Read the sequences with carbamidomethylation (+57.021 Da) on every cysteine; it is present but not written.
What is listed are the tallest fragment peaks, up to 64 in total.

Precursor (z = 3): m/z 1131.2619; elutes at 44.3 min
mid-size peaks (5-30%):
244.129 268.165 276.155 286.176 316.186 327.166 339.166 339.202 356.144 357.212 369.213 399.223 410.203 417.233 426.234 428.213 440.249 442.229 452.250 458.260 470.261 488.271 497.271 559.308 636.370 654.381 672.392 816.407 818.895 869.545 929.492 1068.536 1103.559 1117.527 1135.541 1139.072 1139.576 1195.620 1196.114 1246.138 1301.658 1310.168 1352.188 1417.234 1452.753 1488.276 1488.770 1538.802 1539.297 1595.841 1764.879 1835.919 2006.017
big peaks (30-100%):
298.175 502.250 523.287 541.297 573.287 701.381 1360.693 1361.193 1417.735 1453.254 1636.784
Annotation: 276.16 (y2 +EK); 502.25 (y4 +PE); 573.29 (y5 +A); 701.38 (y6 +K); 816.41 (y7 +D); 929.49 (y8 +I); 1636.78 (y14); 818.90 (y14(2+)); 1764.88 (y15 +K); 1835.92 (y16 +A); 2006.02 (y18 +GL); 1103.56 (y20(2+) +AE); 1139.07 (y21(2+) +A); 1195.62 (y22(2+) +L); 1246.14 (y23(2+) +T); 1310.17 (y24(2+) +Q); 1360.69 (y25(2+) +T); 1417.23 (y26(2+) +I); 1452.75 (y27(2+) +A); 1488.28 (y28(2+) +A); 1538.80 (y29(2+) +T); 316.19 (b3 +TTL); 417.23 (b4 +T); 488.27 (b5 +A); 559.31 (b6 +A); 672.39 (b7 +I); 1301.66 (y24-NH3(2+)); 1352.19 (y25-NH3(2+)); 298.18 (b3-H2O); 399.22 (b4-H2O); 470.26 (b5-H2O); 541.30 (b6-H2O); 654.38 (b7-H2O); 244.13 (internal DK); 268.17 (internal LTA-H2O); 286.18 (internal LTA); 356.14 (internal PEE); 357.21 (internal IDK); 426.23 (internal KAPE); 1139.58 (y21(2+) M+1); 1196.11 (y22(2+) M+1); 1361.19 (y25(2+) M+1); 1417.74 (y26(2+) M+1); 1453.25 (y27(2+) M+1); 1488.77 (y28(2+) M+1); 1539.30 (y29(2+) M+1)
Top hit: TTLTAAITQTLAAEGLAKPQGYFDIDKAPEEK, 99%
Mods: none | Matched intensity: 82% | Protein: Elongation factor Tu (tuf, B5Y989) | Position in protein: 26-57 | Species: Coprothermobacter proteolyticus | Neutral mass: 3390.764 Da | Residues whose order the peaks leave open: T1-L3, A13-E14, G15-L16, P19-D24, P29-E30, E31-K32

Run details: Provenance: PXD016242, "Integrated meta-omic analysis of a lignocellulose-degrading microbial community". Experimental condition: organism: SEM1b microbial consortium (Ruminiclostridium thermocellum, Coprothermobacter proteolyticus, Methanothermobacter thermautotrophicus and others); material: cells from culture; medium: spruce cellulose medium; time: 13 h. Digestion was done with trypsin. Instrument: Q Exactive, HCD.